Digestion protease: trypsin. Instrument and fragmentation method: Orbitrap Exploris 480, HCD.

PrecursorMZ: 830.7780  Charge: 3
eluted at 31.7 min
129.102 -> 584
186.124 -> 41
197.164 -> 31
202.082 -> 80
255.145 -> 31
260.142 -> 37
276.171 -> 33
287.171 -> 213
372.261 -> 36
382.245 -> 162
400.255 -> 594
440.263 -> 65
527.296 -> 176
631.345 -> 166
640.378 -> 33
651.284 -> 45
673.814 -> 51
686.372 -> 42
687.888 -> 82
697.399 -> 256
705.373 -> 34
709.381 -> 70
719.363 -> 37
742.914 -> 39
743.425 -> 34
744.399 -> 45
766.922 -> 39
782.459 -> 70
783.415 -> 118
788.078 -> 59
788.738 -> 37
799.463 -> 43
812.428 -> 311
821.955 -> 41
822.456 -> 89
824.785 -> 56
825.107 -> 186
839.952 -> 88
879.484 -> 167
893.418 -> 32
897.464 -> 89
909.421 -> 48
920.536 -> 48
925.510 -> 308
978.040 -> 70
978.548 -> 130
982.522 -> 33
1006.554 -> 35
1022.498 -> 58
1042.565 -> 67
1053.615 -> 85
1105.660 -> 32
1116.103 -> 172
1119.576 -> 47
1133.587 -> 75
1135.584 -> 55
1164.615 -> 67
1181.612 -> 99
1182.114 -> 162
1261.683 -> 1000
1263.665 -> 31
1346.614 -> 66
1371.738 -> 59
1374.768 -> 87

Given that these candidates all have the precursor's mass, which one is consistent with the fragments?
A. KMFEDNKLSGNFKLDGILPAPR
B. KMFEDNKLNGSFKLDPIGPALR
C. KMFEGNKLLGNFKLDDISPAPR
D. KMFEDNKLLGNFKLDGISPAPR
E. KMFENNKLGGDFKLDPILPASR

D fits best. Totals of matched b and y ions: 11 for A, 10 for B, 9 for C, 25 for D and 8 for E.

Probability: 99%
Ions assigned:
m/z 255.145: y2-NH3
m/z 260.142: b2
m/z 440.263: y4
m/z 527.296: y5
m/z 640.378: y6
m/z 651.284: b5
m/z 686.372: y13²⁺
m/z 697.399: y7
m/z 719.363: b12²⁺
m/z 742.914: y14²⁺
m/z 744.399: y20³⁺
m/z 783.415: b13²⁺
m/z 788.078: y21³⁺
m/z 799.463: y15²⁺
m/z 812.428: y8
m/z 824.785: precursor-H2O³⁺
m/z 825.107: precursor-NH3³⁺
m/z 839.952: b14²⁺
m/z 893.418: b7
m/z 897.464: b15²⁺
m/z 920.536: y17²⁺
m/z 925.510: y9
m/z 978.040: y18²⁺
m/z 982.522: b17²⁺
m/z 1042.565: y19²⁺
m/z 1053.615: y10
m/z 1116.103: y20²⁺
m/z 1119.576: b9
m/z 1181.612: y21²⁺
m/z 1182.114: y21²⁺+i
m/z 1371.738: y13
Probable co-eluting peptide: TGKLPWVGIGWYRK (2+, m/z 830.98): b3 287.171, b4 400.255, y5 709.381, b7 782.459, y7 879.484, y8 978.548, y10 1261.683, y11 1374.768